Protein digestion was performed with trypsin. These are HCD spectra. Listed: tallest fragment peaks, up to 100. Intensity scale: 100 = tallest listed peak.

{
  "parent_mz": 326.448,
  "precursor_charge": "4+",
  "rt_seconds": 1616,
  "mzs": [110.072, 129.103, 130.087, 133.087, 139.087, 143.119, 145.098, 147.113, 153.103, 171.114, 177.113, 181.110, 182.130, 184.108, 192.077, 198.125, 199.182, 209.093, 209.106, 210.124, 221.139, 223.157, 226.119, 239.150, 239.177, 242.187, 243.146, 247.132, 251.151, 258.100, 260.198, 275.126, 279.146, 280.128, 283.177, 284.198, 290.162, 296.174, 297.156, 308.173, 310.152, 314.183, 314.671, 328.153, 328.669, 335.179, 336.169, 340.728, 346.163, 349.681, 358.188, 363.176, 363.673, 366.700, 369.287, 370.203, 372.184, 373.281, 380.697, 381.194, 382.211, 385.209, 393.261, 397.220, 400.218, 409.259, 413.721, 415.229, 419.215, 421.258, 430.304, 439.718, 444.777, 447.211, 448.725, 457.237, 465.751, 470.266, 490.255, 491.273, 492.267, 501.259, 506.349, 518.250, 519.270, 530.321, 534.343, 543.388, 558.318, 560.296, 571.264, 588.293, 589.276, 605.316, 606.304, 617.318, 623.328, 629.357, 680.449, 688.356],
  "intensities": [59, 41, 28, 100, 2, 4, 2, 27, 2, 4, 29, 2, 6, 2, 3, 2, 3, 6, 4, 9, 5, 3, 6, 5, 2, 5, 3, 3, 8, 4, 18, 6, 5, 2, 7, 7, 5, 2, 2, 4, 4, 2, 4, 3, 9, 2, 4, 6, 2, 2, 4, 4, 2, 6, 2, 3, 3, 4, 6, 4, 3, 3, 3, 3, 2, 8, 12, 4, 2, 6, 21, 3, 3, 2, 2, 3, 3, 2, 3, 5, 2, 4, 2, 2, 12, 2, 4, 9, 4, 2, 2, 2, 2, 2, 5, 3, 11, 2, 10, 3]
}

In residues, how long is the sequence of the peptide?
12 amino acid residues.

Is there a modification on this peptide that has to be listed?
No, none to report.

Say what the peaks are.
110.072 → H immonium
129.103 → y(1)-18
130.087 → y(1)-17
147.113 → y(1)
430.304 → y(4)
260.198 → y(2)
623.328 → b(6)
680.449 → y(6)
543.388 → y(5)
409.259 → y(7)^2
284.198 → int. LGL
421.258 → int. HLGL
226.119 → b(2)-17
340.728 → y(6)^2
380.697 → b(7)^2
242.187 → y(2)-18
606.304 → b(6)-17
415.229 → b(4)
308.173 → int. HLG
373.281 → y(3)
310.152 → int. TAH
465.751 → b(9)^2
372.184 → b(7)-17^2
243.146 → b(2)
457.237 → b(9)-17^2
397.220 → b(4)-18
444.777 → y(8)^2
297.156 → b(3)-17
296.174 → b(3)-18
314.183 → b(3)
346.163 → int. AHH
605.316 → b(6)-18
447.211 → int. TAHH

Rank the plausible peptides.
NKATAHHLGLLK
Reliability: very high, 99%
Other candidates: none found

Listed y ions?
y1, y2, y3, y4, y5, y6, y7 and y8.